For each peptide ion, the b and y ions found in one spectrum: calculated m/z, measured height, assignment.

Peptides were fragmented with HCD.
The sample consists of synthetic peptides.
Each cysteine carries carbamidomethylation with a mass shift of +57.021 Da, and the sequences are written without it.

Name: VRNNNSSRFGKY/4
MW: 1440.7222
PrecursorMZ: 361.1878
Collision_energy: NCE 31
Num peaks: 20
182.081 100 y1
185.614 4 b3++
242.635 5 b4++
256.177 29 b2
257.637 2 y4++
299.656 2 b5++
310.176 12 y2
335.687 14 y5++
367.198 15 y3
370.220 58 b3
379.203 56 y6++
422.719 63 y7++
448.225 28 y11+++
479.741 7 y8++
484.263 61 b4
566.784 2 b10++
598.306 7 b5
670.367 3 y5
757.399 7 y6
844.431 4 y7

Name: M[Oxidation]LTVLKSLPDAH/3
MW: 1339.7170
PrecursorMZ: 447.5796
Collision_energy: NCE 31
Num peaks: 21
156.077 57 y1
220.100 19 y4++
227.114 53 y2
261.127 17 b2
276.642 3 y5++
342.141 11 y3
362.174 4 b3
384.206 5 y7++
439.194 100 y4
440.748 8 y8++
461.243 4 b4
490.282 5 y9++
540.806 14 y10++
552.278 14 y5
574.327 3 b5
593.331 2 b11++
597.348 4 y11++
639.310 28 y6
767.405 9 y7
789.454 3 b7
880.489 6 y8

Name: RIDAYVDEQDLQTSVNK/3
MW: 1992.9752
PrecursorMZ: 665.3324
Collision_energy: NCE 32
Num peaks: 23
147.113 15 y1
261.156 41 y2
359.698 3 b6++
360.224 13 y3
385.219 15 b3
417.211 3 b7++
447.256 24 y4
456.257 31 b4
481.733 3 b8++
548.304 45 y5
603.275 9 b10++
619.320 100 b5
676.362 34 y6
718.388 78 b6
789.446 21 y7
833.415 77 b7
904.473 36 y8
962.458 32 b8
1032.532 7 y9
1090.516 9 b9
1205.543 35 b10
1276.602 3 y11
1318.627 2 b11

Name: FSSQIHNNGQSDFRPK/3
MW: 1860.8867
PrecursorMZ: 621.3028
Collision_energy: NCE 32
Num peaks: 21
147.113 16 y1
235.108 47 b2
244.166 14 y2
274.171 10 y4++
375.201 15 y6++
400.267 9 y3
439.230 8 y7++
547.335 69 y4
650.313 64 y11++
662.362 23 y5
706.855 29 y12++
749.394 67 y6
770.884 9 y13++
814.400 100 y14++
857.916 71 y15++
877.453 8 y7
928.427 9 b8
934.474 15 y8
1048.517 11 y9
1162.560 31 y10
1299.619 13 y11

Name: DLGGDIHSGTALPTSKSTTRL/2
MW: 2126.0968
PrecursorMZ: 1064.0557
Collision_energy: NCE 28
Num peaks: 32
229.118 6 b2
288.203 2 y2
343.161 4 b4
389.251 3 y3
458.188 18 b5
490.298 4 y4
571.272 11 b6
577.330 17 y5
705.425 6 y6
708.331 39 b7
710.394 3 y14++
778.923 73 y15++
792.457 6 y7
795.363 24 b8
835.465 76 y16++
852.385 7 b9
892.979 6 y17++
893.505 6 y8
921.489 7 y18++
950.000 30 y19++
953.432 10 b10
990.558 100 y9
998.508 18 b20++
1006.542 59 y20++
1024.469 22 b11
1103.642 20 y10
1137.553 42 b12
1174.679 14 y11
1275.727 7 y12
1332.748 18 y13
1419.780 19 y14
1556.839 4 y15

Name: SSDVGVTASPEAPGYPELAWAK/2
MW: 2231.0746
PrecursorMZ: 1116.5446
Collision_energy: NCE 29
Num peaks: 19
147.113 3 y1
218.150 10 y2
290.098 19 b3
404.229 14 y3
446.188 24 b5
475.266 10 y4
545.257 22 b6
646.304 12 b7
717.341 12 b8
804.373 17 b9
814.446 50 y7
1034.531 8 y9
1131.583 96 y10
1202.620 20 y11
1331.663 7 y12
1428.716 100 y13
1515.748 43 y14
1586.785 24 y15
1687.833 23 y16

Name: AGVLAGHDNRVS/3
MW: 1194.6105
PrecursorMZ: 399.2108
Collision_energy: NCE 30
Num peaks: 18
106.050 4 y1
129.066 15 b2
205.118 1 y2
228.134 13 b3
341.218 3 b4
361.219 2 y3
364.178 70 y6++
392.688 70 y7++
428.207 100 y8++
475.262 40 y4
484.749 82 y9++
534.283 10 y10++
562.794 23 y11++
590.289 47 y5
727.348 14 y6
784.370 51 y7
855.407 39 y8
968.491 8 y9

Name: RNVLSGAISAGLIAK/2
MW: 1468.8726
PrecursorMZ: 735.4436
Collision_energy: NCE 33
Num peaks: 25
147.113 42 y1
218.150 64 y2
331.234 23 y3
349.701 6 b7++
370.220 3 b3
406.243 10 b8++
444.318 3 y4
449.759 19 b9++
483.304 11 b4
485.277 3 b10++
501.340 7 y5
513.788 36 b11++
570.336 7 b5
572.377 3 y6
627.357 6 b6
659.409 6 y7
698.394 25 b7
811.478 24 b8
898.510 13 b9
900.551 3 y10
969.548 13 b10
1026.569 100 b11
1139.653 83 b12
1252.737 27 b13
1323.774 16 b14

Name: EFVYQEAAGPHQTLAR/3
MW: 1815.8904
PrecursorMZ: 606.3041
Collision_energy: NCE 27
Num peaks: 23
175.119 3 y1
246.156 2 y2
277.118 31 b2
359.240 2 y3
363.206 2 y6++
376.187 7 b3
411.733 4 y7++
440.243 15 y8++
460.288 3 y4
475.762 12 y9++
511.281 27 y10++
575.802 46 y11++
588.346 3 y5
639.831 41 y12++
721.363 100 y13++
725.405 1 y6
770.897 32 y14++
822.458 8 y7
844.431 1 y15++
879.480 17 y8
950.517 8 y9
1021.554 6 y10
1150.596 6 y11

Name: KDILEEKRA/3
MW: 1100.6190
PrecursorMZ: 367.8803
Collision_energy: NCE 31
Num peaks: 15
187.629 5 y3++
244.129 14 b2
246.156 28 y2
252.150 15 y4++
316.672 6 y5++
357.213 35 b3
373.214 60 y6++
374.251 75 y3
429.756 23 y7++
470.297 15 b4
487.269 68 y8++
503.294 66 y4
599.340 4 b5
632.336 100 y5
745.420 87 y6

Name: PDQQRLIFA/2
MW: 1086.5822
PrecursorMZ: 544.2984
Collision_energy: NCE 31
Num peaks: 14
213.087 30 b2
237.123 72 y2
313.156 27 b5++
341.146 10 b3
369.698 100 b6++
426.240 77 b7++
499.775 24 b8++
625.305 10 b5
738.389 40 b6
747.451 14 y6
851.473 69 b7
875.510 28 y7
990.537 38 y8
998.542 4 b8

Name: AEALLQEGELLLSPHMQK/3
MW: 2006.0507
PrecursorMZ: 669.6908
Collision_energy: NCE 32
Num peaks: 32
147.113 6 y1
201.087 100 b2
272.124 92 b3
275.171 9 y2
320.665 4 y5++
364.181 3 y6++
385.208 27 b4
406.212 16 y3
420.723 2 y7++
477.265 4 y8++
498.292 5 b5
533.807 2 y9++
543.271 17 y4
626.351 2 b6
626.840 5 y11++
640.324 74 y5
691.361 10 y12++
727.356 75 y6
755.393 16 b7
811.932 17 y14++
840.440 65 y7
868.474 7 y15++
903.993 7 y16++
941.457 7 b9
953.524 42 y8
968.514 2 y17++
1054.542 4 b10
1066.608 24 y9
1195.650 6 y10
1252.672 24 y11
1381.714 21 y12
1509.773 3 y13

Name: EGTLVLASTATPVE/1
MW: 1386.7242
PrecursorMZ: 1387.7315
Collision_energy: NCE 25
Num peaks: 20
247.129 1 y2
288.119 2 b3
344.182 51 y3
401.203 9 b4
445.229 24 y4
500.271 34 b5
516.266 1 y5
613.356 39 b6
617.314 4 y6
684.393 71 b7
704.346 20 y7
771.425 36 b8
775.383 11 y8
872.472 19 b9
888.467 12 y9
943.509 30 b10
987.536 2 y10
1044.557 100 b11
1141.610 3 b12
1240.678 7 b13

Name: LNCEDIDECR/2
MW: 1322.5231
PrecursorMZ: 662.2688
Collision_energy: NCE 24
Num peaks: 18
175.119 6 y1
228.134 56 b2
335.150 21 y2
388.165 25 b3
464.192 24 y3
517.208 9 b4
548.705 81 y8++
579.219 82 y4
605.727 53 y9++
632.234 15 b5
692.303 33 y5
745.319 6 b6
807.330 72 y6
860.345 3 b7
936.373 55 y7
989.388 2 b8
1096.403 100 y8
1210.446 11 y9